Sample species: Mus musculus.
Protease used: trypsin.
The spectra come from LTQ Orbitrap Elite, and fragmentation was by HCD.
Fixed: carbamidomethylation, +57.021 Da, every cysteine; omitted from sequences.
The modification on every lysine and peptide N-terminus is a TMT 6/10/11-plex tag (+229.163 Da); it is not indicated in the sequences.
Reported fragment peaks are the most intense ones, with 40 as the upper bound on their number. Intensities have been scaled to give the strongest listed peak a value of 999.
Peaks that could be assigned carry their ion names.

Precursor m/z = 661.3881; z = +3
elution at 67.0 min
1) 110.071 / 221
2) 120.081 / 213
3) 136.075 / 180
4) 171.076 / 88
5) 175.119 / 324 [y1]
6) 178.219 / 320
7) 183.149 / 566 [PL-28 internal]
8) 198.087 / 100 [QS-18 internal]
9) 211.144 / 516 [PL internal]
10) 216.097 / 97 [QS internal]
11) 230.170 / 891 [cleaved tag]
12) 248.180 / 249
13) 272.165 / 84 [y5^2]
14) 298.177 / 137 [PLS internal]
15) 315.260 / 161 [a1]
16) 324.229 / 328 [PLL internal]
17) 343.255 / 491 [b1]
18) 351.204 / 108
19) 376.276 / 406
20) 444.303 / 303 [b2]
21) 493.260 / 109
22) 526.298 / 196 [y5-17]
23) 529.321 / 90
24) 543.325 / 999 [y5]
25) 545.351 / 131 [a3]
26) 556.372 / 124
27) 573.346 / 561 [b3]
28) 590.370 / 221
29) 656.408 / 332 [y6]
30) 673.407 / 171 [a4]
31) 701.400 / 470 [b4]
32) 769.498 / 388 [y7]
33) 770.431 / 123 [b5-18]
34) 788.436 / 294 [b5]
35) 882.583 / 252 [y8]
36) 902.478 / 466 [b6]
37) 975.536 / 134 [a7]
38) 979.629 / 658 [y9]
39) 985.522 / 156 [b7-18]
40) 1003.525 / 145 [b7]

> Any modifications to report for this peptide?
Negative.

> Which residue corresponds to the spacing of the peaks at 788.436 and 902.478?
A difference of 114.042 is observed; it matches asparagine (N), residue mass 114.043.

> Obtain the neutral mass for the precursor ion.
First m/z − 1.00728, then × 3: 1981.142 Da.

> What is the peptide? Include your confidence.
LTEQSNTPLLLPLSAR (confidence 0.99)

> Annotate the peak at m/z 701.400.
The signal at m/z 701.400 is annotated b4: the first 4 residues (LTEQ), charge 1+.

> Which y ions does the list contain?
y1, y5, y6, y7, y8 and y9.

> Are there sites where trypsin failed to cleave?
No, none.